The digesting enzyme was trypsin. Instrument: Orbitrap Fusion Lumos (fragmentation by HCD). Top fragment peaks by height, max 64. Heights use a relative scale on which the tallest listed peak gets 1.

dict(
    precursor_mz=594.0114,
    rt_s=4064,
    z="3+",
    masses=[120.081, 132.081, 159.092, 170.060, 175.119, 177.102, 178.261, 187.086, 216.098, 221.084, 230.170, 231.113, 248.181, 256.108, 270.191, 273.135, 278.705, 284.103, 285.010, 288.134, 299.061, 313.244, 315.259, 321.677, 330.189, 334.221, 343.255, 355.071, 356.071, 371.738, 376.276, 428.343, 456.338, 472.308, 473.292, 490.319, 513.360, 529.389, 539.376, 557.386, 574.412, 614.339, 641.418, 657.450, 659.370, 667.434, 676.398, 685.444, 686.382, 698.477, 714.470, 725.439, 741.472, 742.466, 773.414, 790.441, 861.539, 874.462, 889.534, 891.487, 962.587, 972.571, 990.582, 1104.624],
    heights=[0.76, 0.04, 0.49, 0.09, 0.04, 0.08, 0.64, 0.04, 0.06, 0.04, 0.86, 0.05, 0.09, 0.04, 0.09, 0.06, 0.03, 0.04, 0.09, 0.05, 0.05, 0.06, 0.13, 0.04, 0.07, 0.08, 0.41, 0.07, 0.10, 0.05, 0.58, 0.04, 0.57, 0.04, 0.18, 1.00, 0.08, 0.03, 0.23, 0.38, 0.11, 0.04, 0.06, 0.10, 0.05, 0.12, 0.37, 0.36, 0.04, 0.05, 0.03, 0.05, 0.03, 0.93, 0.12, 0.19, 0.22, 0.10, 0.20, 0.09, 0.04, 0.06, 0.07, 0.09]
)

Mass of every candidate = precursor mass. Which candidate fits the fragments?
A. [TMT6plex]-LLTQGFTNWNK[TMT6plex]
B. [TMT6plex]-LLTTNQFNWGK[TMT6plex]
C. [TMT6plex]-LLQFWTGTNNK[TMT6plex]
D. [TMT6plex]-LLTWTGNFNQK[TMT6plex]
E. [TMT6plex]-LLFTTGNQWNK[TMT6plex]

A fits best.

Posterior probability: 0.99
Ion assignments:
ion	m/z
F immonium	120.081
W immonium	159.092
internal TN	216.098
whole tag	230.170
a1	315.259
y3-NH3++	330.189
b1	343.255
y1	376.276
a2	428.343
b2	456.338
y2-H2O	472.308
y2-NH3	473.292
y2	490.319
a3	529.389
b3-H2O	539.376
b3	557.386
a4	657.450
y3-NH3	659.370
b4-H2O	667.434
y3	676.398
b4	685.444
a5	714.470
b5-NH3	725.439
b5	742.466
y4-NH3	773.414
y4	790.441
a6	861.539
y5-NH3	874.462
b6	889.534
y5	891.487
a7	962.587
b7-H2O	972.571
b7	990.582
b8	1104.624